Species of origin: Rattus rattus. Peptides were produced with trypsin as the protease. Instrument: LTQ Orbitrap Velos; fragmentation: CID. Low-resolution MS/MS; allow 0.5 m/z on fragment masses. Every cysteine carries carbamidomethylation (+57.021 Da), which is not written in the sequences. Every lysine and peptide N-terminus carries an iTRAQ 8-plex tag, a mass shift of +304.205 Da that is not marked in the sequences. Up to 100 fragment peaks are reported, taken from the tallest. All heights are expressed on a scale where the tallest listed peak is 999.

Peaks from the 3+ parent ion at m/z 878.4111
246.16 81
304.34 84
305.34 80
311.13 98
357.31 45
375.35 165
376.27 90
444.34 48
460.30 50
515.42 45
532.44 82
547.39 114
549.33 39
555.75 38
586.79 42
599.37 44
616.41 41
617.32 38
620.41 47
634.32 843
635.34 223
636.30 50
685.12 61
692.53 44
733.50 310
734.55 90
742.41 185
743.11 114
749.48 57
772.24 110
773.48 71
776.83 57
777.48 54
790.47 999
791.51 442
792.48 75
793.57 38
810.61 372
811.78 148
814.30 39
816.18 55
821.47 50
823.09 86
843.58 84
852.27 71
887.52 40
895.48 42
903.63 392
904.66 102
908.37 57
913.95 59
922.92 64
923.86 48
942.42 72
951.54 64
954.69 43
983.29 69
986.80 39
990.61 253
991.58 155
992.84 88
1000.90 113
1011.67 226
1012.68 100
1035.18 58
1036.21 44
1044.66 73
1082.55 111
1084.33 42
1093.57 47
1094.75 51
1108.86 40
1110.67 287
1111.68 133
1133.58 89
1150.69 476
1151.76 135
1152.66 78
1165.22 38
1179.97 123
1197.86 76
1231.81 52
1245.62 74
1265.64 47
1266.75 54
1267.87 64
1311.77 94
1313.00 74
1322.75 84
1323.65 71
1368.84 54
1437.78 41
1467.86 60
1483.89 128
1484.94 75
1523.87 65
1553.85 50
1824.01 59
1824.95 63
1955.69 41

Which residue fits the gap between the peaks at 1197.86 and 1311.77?
A difference of 113.91 is observed; it matches asparagine (N), residue mass 114.04.

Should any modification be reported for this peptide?
Modifications to report: none.

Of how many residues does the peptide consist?
Residues: 23.

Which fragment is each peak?
375.35: y3
547.39: y5
634.32: y6
733.50: y7
790.47: y8
903.63: y9
990.61: y10
1150.69: y11
1265.64: y12
1322.75: y13
1523.87: y15
1824.01: y19
532.44: b2
810.61: b4
954.69: b6
1011.67: b7
1110.67: b8
1197.86: b9
1311.77: b10
1368.84: b11
685.12: b11++
1483.89: b12
742.41: b12++
1000.90: b17++
357.31: y3-H2O
616.41: y6-H2O
1133.58: y11-NH3
515.42: b2-NH3
1035.18: b18-H2O++
635.34: y6 M+1
734.55: y7 M+1
791.51: y8 M+1
811.78: b4 M+1
904.66: y9 M+1
991.58: y10 M+1
1012.68: b7 M+1
1111.68: b8 M+1
1151.76: y11 M+1
1323.65: y13 M+1
1484.94: b12 M+1
1824.95: y19 M+1

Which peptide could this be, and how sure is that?
ARYDSGGVSNGDCSLGVSGDEAR, very high, 99%

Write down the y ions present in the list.
y3, y5, y6, y7, y8, y9, y10, y11, y12, y13, y15 and y19.

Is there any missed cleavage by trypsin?
The sequence shows 1: after R2.

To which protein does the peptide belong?
Phosphoinositide phospholipase C (Plcl2, F1M324, Rattus norvegicus), residues 48 to 70.